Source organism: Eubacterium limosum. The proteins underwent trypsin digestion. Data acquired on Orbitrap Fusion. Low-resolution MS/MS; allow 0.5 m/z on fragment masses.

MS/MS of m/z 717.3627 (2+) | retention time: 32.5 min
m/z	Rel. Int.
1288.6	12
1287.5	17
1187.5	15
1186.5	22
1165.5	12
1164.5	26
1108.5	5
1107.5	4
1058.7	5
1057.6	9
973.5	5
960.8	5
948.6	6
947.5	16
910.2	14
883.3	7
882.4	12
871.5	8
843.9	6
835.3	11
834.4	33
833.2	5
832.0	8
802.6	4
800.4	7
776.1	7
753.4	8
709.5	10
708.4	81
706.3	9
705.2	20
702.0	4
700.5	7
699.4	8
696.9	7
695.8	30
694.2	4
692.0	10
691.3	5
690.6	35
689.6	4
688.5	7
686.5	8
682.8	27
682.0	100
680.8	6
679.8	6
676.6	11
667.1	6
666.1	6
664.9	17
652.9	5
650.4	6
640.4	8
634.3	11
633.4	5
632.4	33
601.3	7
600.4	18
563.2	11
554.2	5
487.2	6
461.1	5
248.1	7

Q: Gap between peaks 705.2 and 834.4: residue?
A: The distance between the peaks is 129.2, which fits the residue mass of glutamate (E), 129.0.

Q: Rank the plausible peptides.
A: GLVGC[+57.0215]IEAADAMVK [confident]

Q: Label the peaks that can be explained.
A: y5 = 563.2 | y6 = 634.3 | y7 = 705.2 | y8 = 834.4 | y9 = 947.5 | y10 = 1107.5 | y10(2+) = 554.2 | y11 = 1164.5 | y12(2+) = 632.4 | b5 = 487.2 | b6 = 600.4 | b8 = 800.4 | b9 = 871.5 | b13 = 1287.5 | precursor-H2O(2+) = 708.4 | b6 iso1 = 601.3 | y7 iso1 = 706.3 | y8 iso1 = 835.3 | y9 iso1 = 948.6 | y11 iso1 = 1165.5 | b13 iso1 = 1288.6

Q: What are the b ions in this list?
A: b5, b6, b8, b9 and b13.